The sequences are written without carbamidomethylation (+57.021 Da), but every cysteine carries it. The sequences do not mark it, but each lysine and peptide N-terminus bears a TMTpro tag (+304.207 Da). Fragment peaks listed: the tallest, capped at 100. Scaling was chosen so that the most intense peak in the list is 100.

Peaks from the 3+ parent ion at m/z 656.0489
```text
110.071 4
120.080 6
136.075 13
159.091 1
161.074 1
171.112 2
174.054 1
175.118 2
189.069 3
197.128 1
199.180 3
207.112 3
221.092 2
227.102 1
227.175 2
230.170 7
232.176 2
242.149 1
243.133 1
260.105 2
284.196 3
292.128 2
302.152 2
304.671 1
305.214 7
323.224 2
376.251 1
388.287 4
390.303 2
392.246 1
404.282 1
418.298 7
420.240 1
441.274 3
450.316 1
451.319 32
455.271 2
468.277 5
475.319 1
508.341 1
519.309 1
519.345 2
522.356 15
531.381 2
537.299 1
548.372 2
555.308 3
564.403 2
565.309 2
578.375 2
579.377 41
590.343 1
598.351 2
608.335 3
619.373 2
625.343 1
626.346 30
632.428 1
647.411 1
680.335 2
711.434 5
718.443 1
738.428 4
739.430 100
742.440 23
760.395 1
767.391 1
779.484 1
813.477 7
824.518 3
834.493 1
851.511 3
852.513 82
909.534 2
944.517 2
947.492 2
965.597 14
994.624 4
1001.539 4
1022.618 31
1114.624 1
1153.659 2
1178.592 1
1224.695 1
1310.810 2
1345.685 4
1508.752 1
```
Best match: YSALIIGMAYGAK [very high]
PTMs: only the fixed ones
Elemental formula: C79[13C]14H150N16[15N]4O23S
Calculated mass: 1965.1255 Da
Error: -0.3 ppm
Backbone bonds with an ion: 12 of 12
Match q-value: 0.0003
Protein's organism: Mus musculus
Fragment matches: 136.075 [Y immonium], 161.074 [int GM-CO], 171.112 [int IG], 189.069 [int GM], 199.180 [int LI-CO], 221.092 [int YG], 227.175 [int LI], 260.105 [int GMA], 284.196 [int IIG], 292.128 [int AYG], 302.152 [int IGM], 305.214 [tag ion], 451.319 [y1], 468.277 [b1], 522.356 [y2], 537.299 [b2-H2O], 555.308 [b2], 579.377 [y3], 598.351 [a3], 608.335 [b3-H2O], 626.346 [b3], 711.434 [a4], 739.430 [b4], 742.440 [y4], 813.477 [y5], 824.518 [a5], 852.513 [b5], 944.517 [y6], 965.597 [b6], 994.624 [a7], 1001.539 [y7], 1022.618 [b7], 1114.624 [y8], 1153.659 [b8], 1224.695 [b9]

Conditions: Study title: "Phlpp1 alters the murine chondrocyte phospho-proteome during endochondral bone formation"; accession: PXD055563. The analysed material came from Mus musculus. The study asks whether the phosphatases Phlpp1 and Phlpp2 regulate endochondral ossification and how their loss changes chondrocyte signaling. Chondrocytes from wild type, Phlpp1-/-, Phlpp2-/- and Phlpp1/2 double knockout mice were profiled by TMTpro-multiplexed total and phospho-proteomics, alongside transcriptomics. The protease here was trypsin. The measurements were made on Orbitrap Fusion Lumos.